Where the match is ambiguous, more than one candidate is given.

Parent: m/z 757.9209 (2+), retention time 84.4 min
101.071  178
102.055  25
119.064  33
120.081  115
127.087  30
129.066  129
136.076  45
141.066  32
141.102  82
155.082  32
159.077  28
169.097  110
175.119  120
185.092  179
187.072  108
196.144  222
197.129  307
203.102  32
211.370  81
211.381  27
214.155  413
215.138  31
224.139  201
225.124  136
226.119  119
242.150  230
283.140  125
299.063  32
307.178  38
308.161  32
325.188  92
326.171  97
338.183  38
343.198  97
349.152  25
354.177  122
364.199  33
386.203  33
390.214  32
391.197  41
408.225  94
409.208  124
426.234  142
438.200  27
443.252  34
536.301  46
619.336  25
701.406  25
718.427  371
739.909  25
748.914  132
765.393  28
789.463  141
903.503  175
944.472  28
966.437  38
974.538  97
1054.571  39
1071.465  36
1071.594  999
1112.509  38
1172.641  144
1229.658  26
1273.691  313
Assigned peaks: 175.119 is y1 +R; 338.183 is y2 +Y; 718.427 is y6; 789.463 is y7 +A; 903.503 is y8 +N; 974.538 is y9 +A; 1071.594 is y10 +P; 536.301 is y10 2+; 1172.641 is y11 +T; 1273.691 is y12 +T; 242.150 is b2 +QL; 343.198 is b3 +T; 1054.571 is y10-NH3; 224.139 is b2-H2O; 225.124 is b2-NH3; 325.188 is b3-H2O; 326.171 is b3-NH3; 426.234 is b4-H2O; 101.071 is a1; 214.155 is a2; 748.914 is parent-H2O 2+; 141.102 is int PA-CO; 169.097 is int PA; 185.092 is int TT-H2O; 197.129 is int LT-H2O; 203.102 is int TT; 215.138 is int LT; 283.140 is int PAN; 354.177 is int PANA; 136.076 is Imm-Y
First choice: QLTTPANAPIGLYR
Reliability: confident, 99%
Calculated mass: 1513.8253 Da
Matched intensity: 74%
Protein match: Protein-glutamine gamma-glutamyltransferase 2 (TGM2, P21980)
Species: Homo sapiens
Precursor neutral mass: 1513.827 Da
Specificity: one end was not made by the enzyme
Residues the ladder does not order: Q1-L2, P9-L12

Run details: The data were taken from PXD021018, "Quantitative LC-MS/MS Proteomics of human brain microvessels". This sample is of Homo sapiens origin. The sample: material: brain microvessels; extract: tryptic peptides (FASP). Cleaved with trypsin. Instrument = Q Exactive HF; fragmentation = HCD.